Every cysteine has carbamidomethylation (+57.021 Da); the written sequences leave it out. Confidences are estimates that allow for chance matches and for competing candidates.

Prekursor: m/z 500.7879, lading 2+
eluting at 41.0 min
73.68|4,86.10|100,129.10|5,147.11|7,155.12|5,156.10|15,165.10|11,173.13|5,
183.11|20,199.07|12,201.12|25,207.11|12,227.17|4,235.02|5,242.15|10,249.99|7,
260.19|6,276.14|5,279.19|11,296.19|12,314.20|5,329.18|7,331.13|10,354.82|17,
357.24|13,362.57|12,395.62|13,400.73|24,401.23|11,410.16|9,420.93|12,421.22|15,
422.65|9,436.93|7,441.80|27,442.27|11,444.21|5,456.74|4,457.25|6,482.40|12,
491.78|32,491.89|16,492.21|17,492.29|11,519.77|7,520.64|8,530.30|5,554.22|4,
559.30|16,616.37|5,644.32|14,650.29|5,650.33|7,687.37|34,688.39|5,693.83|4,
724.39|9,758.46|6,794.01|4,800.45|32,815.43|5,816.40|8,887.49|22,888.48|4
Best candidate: LSLQSDPIK
Posterior probability: 0.99
Other contenders: none found
Modified residues: none
Calculated monoisotopic mass: 999.5601 Da
Source protein: threonine--tRNA ligase (L484_027813, W9RCY1)
Residues: 91-99
What each peak is: {"Imm-L/I": 86.10, "y(1)": 147.11, "a(2)": 173.13, "b(2)-H2O": 183.11, "b(2)": 201.12, "y(2)": 260.19, "b(3)-H2O": 296.19, "b(3)": 314.20, "int. SLQ": 329.18, "y(3)": 357.24, "y(7)++": 400.73, "b(4)": 442.27, "precursor-H2O++": 491.78, "y(5)": 559.30, "b(6)": 644.32, "y(6)": 687.37, "y(7)": 800.45, "y(8)": 887.49}

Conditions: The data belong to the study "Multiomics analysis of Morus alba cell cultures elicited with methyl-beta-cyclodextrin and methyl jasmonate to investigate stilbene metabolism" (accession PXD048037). Derived from Morus alba. Recorded for this sample: material: suspension culture cells; extract: total protein, phenol extraction, tryptic digest; time: 48 h. Proteolytic enzyme: trypsin. MS/MS on 6550 iFunnel Q-TOF LC/MS, fragmentation by CID.